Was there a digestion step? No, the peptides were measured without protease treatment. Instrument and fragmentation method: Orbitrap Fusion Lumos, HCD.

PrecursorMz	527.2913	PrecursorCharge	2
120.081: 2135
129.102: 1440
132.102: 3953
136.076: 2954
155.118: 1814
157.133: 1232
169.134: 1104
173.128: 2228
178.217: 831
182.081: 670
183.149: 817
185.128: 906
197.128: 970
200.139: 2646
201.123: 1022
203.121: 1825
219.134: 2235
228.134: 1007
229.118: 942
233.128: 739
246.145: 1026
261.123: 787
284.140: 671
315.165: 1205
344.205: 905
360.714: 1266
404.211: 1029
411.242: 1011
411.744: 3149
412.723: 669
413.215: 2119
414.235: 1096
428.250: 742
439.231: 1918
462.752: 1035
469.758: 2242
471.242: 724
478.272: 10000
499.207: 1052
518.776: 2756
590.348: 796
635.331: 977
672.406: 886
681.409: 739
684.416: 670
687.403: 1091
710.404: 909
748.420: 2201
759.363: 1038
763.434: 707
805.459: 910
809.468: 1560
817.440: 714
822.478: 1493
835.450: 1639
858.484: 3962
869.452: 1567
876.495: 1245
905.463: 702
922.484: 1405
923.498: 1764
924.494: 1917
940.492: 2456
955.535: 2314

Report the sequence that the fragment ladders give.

The precursor's neutral mass is 1052.568 Da, given m/z 527.2913 and charge 2+.

y-ion ladder, read starting at the C-terminus, from H2O plus a proton (19.018):
y1 132.102: +113.084 = L/I
y2 219.134: +87.032 = S
y? 869.452: +650.318 = residues not identified by this step
y? 940.492: +71.040 = A
Subtracting the last y ion from MH+: 113.08 = L/I

Take a proton (1.007) as the start and read the b series from the N-terminus:
b2 185.128: +184.121 = a mass that would fit A + L/I
b? 635.331: +450.203 = residues not identified by this step
b? 748.420: +113.089 = L/I
b? 835.450: +87.030 = S
b? 922.484: +87.034 = S
The gap from the last b ion to the whole peptide (MH+, less water) is 113.08, which corresponds to L/I

Together the steps give LA[450.203]LSSL, with each open stretch written as its mass. Each L may be isoleucine.

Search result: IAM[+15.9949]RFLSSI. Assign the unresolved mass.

450.203 = M[+15.9949]RF (calculated 450.205)
Total: 1052.569 Da calculated, 1052.568 Da from the precursor.

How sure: 99%
Explained peaks:
m/z 120.081: imm. F
m/z 132.102: y1
m/z 157.133: a2
m/z 185.128: b2
m/z 201.123: y2-H2O
m/z 219.134: y2
m/z 471.242: b4-NH3
m/z 518.776: precursor-NH3 2+
m/z 635.331: b5
m/z 684.416: b6-CH4SO
m/z 748.420: b6
m/z 805.459: y7-CH4SO
m/z 817.440: b7-H2O
m/z 835.450: b7
m/z 869.452: y7
m/z 876.495: y8-CH4SO
m/z 905.463: b8-NH3
m/z 922.484: b8
m/z 940.492: y8
Likely co-fragmented peptide: VPWKGIQNI (2+), giving b2 197.128, y2 246.145, y6 672.406, b6 681.409, b7 809.468, y7 858.484, y8 955.535